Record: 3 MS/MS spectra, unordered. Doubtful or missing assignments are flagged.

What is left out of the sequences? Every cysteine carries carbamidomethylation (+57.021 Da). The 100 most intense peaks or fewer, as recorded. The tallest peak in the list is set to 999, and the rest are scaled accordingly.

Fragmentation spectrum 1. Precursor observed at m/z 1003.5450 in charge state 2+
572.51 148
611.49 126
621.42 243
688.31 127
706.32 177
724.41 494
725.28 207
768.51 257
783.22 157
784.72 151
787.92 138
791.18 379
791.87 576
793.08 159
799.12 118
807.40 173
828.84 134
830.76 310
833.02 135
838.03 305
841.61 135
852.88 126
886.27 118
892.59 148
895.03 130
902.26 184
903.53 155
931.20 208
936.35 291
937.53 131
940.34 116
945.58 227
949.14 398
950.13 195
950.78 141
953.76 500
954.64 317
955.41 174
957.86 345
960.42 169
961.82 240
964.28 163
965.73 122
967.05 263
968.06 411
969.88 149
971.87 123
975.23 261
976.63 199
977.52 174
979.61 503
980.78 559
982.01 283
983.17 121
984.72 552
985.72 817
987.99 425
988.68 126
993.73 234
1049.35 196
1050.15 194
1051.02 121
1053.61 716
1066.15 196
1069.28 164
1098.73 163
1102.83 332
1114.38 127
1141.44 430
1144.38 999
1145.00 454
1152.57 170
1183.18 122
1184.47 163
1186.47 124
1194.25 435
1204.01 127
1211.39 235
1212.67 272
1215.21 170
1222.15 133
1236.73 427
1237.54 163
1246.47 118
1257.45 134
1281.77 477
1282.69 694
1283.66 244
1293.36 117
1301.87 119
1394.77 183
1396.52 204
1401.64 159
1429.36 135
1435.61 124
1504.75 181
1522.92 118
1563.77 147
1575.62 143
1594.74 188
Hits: {"VSHSSLLPDGMLPVAPSAVK via the M+1 peak": "90%"}
Fragment ions: 572.51 y6 | 611.49 b6 | 706.32 b7-H2O | 724.41 b7 | 725.28 b7 M+1 | 768.51 y8 | 841.61 y17²⁺ | 936.35 b9 | 937.53 b9 M+1 | 953.76 y19²⁺ | 1184.47 y12 | 1281.77 y13 | 1394.77 y14 | 1504.75 b15 | 1594.74 y16

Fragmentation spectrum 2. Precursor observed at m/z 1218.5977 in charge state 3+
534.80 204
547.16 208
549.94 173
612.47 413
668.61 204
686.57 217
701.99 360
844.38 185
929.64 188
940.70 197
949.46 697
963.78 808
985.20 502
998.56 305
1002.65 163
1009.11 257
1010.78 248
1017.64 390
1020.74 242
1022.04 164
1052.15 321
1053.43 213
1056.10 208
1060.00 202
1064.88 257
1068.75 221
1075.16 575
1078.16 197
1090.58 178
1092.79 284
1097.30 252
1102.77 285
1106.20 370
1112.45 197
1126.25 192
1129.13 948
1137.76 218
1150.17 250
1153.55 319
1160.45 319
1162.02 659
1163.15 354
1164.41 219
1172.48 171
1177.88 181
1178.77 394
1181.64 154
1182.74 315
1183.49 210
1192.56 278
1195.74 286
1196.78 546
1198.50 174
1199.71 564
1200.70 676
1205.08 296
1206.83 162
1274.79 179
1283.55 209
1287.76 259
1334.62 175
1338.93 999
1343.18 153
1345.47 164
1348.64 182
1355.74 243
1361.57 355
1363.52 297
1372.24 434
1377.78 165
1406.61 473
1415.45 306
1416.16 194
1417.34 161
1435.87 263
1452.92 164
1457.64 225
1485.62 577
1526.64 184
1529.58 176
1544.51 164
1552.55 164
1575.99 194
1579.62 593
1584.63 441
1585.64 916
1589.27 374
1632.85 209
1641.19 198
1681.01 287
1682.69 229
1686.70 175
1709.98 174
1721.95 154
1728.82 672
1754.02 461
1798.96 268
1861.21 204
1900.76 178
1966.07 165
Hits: {"GEWLPGLASPAYLDGSLPGDN[+0.9840]GFDPLGLGEDPANLK": "55%", "GEWLPGLASPAYLDGSLPGDNGFDPLGLGEDPAN[+0.9840]LK": "5%"}
Fragment ions under the best match: 612.47 y12²⁺ | 963.78 y19²⁺ | 1020.74 y20²⁺ | 1092.79 y22²⁺ | 1150.17 y23²⁺ | 1206.83 y24²⁺ | 1338.93 y13 | 1355.74 b13 | 1372.24 y27²⁺ | 1406.61 b28²⁺ | 1415.45 y28²⁺ | 1485.62 y14 | 1584.63 y32²⁺ | 1641.19 y33²⁺ or b33²⁺ | 1798.96 y35²⁺

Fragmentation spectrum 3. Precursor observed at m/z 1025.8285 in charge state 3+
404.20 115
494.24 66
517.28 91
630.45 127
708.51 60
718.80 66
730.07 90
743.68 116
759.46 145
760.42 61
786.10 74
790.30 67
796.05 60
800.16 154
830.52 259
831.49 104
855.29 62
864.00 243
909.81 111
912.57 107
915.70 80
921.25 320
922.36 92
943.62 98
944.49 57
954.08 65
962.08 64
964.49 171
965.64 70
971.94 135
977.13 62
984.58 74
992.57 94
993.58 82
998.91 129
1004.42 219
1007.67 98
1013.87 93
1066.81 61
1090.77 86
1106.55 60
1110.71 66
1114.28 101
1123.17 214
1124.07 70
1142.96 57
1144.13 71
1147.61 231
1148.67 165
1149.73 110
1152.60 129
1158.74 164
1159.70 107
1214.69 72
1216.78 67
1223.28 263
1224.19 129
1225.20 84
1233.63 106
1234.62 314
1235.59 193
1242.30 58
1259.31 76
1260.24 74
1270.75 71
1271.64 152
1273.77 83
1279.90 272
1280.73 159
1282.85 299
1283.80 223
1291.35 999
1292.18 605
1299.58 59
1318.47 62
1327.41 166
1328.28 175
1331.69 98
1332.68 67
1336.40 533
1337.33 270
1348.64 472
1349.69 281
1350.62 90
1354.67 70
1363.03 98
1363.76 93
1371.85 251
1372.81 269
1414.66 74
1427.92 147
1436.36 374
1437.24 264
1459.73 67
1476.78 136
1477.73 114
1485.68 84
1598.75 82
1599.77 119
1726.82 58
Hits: {"SGWYPPGHGNVFDALQNSGM[+15.9949]LAELLAEGK via the M+1 peak": "99%"}
Fragment ions: 404.20 y4 | 494.24 b4 | 517.28 y5 | 630.45 y6 | 743.68 b14²⁺ | 759.46 y7 | 760.42 y7 M+1 | 800.16 b15²⁺ | 830.52 y8 | 831.49 y8 M+1 | 864.00 b16²⁺ | 915.70 y26³⁺ | 921.25 b17²⁺ | 943.62 y9 | 944.49 y9 M+1 | 962.08 y18²⁺ | 964.49 b18²⁺ | 1066.81 b20²⁺ | 1090.77 y10 | 1123.17 b21²⁺ | 1147.61 y11 | 1148.67 y11 M+1 | 1152.60 b11 | 1158.74 b22²⁺ | 1223.28 b23²⁺ | 1234.62 y12 | 1235.59 y12 M+1 | 1270.75 b24-H2O²⁺ | 1279.90 b24²⁺ | 1291.35 y25²⁺ | 1299.58 b12 | 1331.69 y13-NH3 | 1332.68 y13-NH3 M+1 | 1336.40 b25²⁺ | 1348.64 y13 | 1349.69 y13 M+1 | 1371.85 b26²⁺ | 1372.81 y26²⁺ | 1414.66 b13 | 1436.36 b27²⁺ | 1459.73 y14-NH3 | 1476.78 y14 | 1477.73 y14 M+1 | 1485.68 b14 | 1598.75 b15 | 1726.82 b16

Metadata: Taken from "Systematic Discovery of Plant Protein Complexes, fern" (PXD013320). The sample was taken from Ceratopteris richardii. Enzymatic digestion was performed using trypsin. Acquired on Orbitrap Fusion. Fragment tolerance: 0.5 m/z.